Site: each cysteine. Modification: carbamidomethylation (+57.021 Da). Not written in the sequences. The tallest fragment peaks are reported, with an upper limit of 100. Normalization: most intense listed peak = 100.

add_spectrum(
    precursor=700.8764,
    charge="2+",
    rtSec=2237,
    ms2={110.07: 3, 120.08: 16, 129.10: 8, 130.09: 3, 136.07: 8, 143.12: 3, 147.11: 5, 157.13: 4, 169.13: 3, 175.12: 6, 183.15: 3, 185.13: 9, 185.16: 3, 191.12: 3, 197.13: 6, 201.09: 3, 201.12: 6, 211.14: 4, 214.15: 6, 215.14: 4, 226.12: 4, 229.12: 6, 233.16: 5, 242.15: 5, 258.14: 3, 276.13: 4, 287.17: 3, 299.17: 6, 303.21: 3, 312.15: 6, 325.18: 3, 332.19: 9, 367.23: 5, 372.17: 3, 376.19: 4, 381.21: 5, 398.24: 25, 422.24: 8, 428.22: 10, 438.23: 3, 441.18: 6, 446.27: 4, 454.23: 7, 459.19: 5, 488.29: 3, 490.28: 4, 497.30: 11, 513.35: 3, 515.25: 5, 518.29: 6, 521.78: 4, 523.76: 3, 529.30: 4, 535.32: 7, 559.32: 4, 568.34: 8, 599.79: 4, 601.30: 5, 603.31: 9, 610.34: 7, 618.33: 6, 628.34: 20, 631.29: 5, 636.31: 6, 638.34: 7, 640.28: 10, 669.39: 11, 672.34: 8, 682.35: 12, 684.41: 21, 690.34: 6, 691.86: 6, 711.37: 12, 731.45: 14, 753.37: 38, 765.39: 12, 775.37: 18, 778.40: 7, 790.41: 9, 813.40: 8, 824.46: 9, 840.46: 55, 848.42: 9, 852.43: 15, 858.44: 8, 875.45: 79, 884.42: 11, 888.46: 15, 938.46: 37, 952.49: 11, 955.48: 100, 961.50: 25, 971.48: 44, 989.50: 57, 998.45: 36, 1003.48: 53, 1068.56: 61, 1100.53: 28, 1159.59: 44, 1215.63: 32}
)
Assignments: 875.45 y7; 989.50 y8; 971.48 y8-H2O; 398.24 int(LGIN); 961.50 b9-H2O; 628.34 y11-NH3++; 120.08 immonium F; 848.42 b8-H2O; 858.44 y7-NH3; 422.24 y3; 129.10 y1-H2O; 778.40 y6; 454.23 int(PNEI); 535.32 y4; 214.15 a2; 518.29 y4-NH3; 299.17 b3; 242.15 b2; 147.11 y1; 601.30 int(PNEIF); 258.14 y2-NH3; 325.18 int(INP); 438.23 y7++; 130.09 y1-NH3
Leading candidate: QLGINPNEIFQK
Assignment confidence: firm, 99%
Precursor mass error: -5.5 ppm
Cleavages seen: 8 of 11
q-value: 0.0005
Order taken from the database: Q1-L2, N7-E8, F10-Q11

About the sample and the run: The sample derives from Polytomella sp. SAG 198.80. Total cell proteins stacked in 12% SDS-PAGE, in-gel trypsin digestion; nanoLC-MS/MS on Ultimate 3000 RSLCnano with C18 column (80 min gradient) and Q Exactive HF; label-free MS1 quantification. The sample: strain: SAG 198.80; material: cells; medium: HAP medium with acetate (1 gC/L); time: exponential growth phase. Protease for the digest: trypsin. The instrument used was Q Exactive HF.